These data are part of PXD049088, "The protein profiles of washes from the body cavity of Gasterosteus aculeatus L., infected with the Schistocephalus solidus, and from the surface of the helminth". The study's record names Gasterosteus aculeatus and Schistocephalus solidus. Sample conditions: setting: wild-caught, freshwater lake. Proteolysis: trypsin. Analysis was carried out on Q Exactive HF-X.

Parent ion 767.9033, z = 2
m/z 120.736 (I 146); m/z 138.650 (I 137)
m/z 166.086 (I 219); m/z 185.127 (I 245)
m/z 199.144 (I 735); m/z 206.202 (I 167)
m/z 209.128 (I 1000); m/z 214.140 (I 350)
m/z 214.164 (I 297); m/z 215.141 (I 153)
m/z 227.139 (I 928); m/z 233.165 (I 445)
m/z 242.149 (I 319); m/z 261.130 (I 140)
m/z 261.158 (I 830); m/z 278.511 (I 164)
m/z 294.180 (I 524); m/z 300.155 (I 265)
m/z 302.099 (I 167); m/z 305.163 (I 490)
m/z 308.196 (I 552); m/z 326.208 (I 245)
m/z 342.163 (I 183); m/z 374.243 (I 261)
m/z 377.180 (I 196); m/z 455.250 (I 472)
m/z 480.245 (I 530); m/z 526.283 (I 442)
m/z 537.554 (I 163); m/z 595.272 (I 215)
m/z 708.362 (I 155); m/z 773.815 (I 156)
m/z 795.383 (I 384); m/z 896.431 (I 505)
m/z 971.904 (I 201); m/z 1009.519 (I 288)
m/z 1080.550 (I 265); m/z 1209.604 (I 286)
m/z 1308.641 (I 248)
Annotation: 294.18 is y2 +FK, 480.25 is y4 +GE, 595.27 is y5 +D, 708.36 is y6 +L, 795.38 is y7 +S, 896.43 is y8 +T, 1009.52 is y9 +L, 1080.55 is y10 +A, 1209.60 is y11 +E, 227.14 is b2 +[+26.0157]-LS, 326.21 is b3 +V, 455.25 is b4 +E, 526.28 is b5 +A, 209.13 is b2-H2O, 308.20 is b3-H2O, 199.14 is a2, 185.13 is internal-AL, 215.14 is internal-LT, 300.16 is internal-VEA, 302.10 is internal-DGE
Assignment: [+26.0157]-LSVEALTSLDGEFK - 0.90
Theoretical neutral mass: 1533.7926 Da; Precursor error: -0.4 ppm; Explained intensity: 62%; Precursor neutral mass: 1533.792 Da; Order not shown by the fragments: L1-S2, G11-E12, F13-K14